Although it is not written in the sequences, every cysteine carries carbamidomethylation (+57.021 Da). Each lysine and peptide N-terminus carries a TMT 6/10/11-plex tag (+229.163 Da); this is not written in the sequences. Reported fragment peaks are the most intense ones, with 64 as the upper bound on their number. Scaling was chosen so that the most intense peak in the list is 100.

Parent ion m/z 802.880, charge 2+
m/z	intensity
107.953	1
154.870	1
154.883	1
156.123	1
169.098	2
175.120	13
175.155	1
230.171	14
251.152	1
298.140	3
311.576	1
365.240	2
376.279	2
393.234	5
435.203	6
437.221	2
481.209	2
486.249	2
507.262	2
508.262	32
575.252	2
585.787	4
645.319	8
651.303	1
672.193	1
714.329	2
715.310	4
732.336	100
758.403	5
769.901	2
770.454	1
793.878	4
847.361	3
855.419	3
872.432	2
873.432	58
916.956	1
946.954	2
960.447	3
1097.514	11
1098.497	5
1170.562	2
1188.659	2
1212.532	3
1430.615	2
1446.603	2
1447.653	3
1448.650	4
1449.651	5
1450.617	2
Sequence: YDHLDPAEMER - 99%
Modifications: only the fixed ones
Theoretical neutral mass: 1603.7503 Da
Explained intensity: 85%
Protein match: Heat shock 70 kDa protein 4L (Hspa4l, P48722)
Position in protein: 726-736
Protein's organism: Mus musculus
Ions assigned:
169.098  internal PA
175.120  y1
230.171  intact tag
251.152  internal HL
298.140  internal PAE
365.240  a1
393.234  b1
435.203  y3
437.221  b5²⁺
508.262  b2
585.787  b8²⁺
645.319  b3
651.303  b9²⁺
714.329  y6-H2O
715.310  y6-NH3
732.336  y6
758.403  b4
793.878  p-H2O²⁺
847.361  y7
855.419  b5-H2O
873.432  b5
960.447  y8
1097.514  y9
1170.562  b8
1212.532  y10

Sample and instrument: The origin of the sample is Mus musculus. Conditions of this sample: material: brain; tmt mix: wobbler and wild type; fraction: 12. The proteins underwent trypsin digestion. Instrument: Q Exactive.